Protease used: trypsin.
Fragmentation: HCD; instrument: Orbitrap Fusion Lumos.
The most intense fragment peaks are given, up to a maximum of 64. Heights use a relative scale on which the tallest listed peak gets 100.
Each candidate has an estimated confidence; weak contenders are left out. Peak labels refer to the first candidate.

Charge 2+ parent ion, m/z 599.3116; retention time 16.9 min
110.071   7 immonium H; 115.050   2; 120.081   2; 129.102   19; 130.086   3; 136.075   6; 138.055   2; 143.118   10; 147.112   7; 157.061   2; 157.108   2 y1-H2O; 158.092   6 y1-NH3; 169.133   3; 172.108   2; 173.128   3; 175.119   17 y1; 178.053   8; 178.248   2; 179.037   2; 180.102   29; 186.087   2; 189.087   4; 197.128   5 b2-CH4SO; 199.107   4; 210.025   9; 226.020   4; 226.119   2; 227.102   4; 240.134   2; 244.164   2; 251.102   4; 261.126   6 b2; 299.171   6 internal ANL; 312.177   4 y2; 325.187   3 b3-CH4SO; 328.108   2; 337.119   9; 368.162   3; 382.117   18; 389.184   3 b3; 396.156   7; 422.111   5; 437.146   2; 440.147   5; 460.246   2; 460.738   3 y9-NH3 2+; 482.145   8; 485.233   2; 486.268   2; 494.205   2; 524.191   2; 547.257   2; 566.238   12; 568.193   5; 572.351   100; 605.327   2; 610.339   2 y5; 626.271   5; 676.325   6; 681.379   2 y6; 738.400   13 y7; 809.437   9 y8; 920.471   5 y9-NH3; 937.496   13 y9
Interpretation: LM[Oxidation]QAGAANLHR
Certainty: very strong
Next best: -
Elemental formula: C49H84N18O15S
Mass error: +0.2 ppm
Backbone bonds with an ion: 7 of 10
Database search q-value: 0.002
Observed mass: 1196.609 Da